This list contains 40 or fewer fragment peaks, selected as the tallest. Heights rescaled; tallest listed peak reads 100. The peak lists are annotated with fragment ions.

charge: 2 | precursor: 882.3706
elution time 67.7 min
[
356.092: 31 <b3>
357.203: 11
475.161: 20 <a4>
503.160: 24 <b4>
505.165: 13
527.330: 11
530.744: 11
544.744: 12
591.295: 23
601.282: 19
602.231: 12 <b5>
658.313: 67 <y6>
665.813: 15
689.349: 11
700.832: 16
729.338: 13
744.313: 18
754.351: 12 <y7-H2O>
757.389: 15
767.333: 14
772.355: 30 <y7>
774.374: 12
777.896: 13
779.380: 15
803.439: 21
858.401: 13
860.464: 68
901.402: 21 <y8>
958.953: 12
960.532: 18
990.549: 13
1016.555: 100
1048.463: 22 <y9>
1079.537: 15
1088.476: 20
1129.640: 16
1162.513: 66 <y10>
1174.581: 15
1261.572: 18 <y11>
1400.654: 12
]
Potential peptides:
  C(triox)FGFVNFENPEDAAR, 0.85
  anything else, 0.15
Monoisotopic mass: 1762.7257 Da
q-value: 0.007

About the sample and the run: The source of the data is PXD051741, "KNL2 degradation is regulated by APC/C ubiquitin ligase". Organism: Arabidopsis thaliana. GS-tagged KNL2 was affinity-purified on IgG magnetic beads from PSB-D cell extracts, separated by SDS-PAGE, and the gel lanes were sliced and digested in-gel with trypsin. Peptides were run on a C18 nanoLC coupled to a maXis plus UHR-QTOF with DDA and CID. Sample conditions: extract: IgG bead affinity purification, in-gel tryptic digest. Protein cleavage by trypsin. Spectra were acquired on maXis.